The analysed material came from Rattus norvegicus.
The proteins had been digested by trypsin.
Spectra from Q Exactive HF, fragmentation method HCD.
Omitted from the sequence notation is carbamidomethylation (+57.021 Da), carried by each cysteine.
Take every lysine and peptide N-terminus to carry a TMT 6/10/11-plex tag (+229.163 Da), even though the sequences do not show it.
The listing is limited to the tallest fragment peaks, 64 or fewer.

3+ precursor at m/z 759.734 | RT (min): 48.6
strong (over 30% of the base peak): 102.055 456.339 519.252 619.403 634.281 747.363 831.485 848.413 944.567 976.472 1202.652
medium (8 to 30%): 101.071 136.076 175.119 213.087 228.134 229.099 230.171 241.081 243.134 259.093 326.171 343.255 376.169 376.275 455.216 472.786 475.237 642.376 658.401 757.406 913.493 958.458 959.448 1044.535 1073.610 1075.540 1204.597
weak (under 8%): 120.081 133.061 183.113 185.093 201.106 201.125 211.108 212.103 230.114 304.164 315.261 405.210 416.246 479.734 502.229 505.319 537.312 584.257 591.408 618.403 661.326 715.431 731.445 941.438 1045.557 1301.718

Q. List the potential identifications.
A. ILYPDLEEVQTLDNTER
Reliability: 0.99
Other possibilities: none

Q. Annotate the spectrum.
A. 831.485 b5, 619.403 b3, 848.413 y7, 976.472 y8, 634.281 y5, 944.567 b6, 747.363 y6, 1202.652 b8, 519.252 y4, 456.339 b2, 102.055 E immonium, 1073.610 b7, 959.448 y8-NH3, 175.119 y1, 213.087 int(PD), 1075.540 y9, 343.255 b1, 259.093 int(EE), 230.171 whole tag, 958.458 y8-H2O, 455.216 int(PDLE), 243.134 int(LE), 136.076 Y immonium, 101.071 Q immonium, 326.171 int(PDL), 228.134 int(VQ), 241.081 int(EE-H2O), 479.734 y8-H2O++, 502.229 y4-NH3, 1301.718 b9, 304.164 y2, 584.257 int(PDLEE), 591.408 a3, 230.114 int(QT), 315.261 a1, 405.210 y3, 212.103 int(QT-H2O), 185.093 int(PD-CO)

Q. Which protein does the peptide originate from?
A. Deoxyuridine 5'-triphosphate nucleotidohydrolase (Dut, P70583), residues 178 to 194.

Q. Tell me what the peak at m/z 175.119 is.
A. The peak at m/z 175.119 belongs to y1, i.e. the last residue (R), charge 1+.

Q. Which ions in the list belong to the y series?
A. y1, y2, y3, y4, y5, y6, y7, y8 and y9.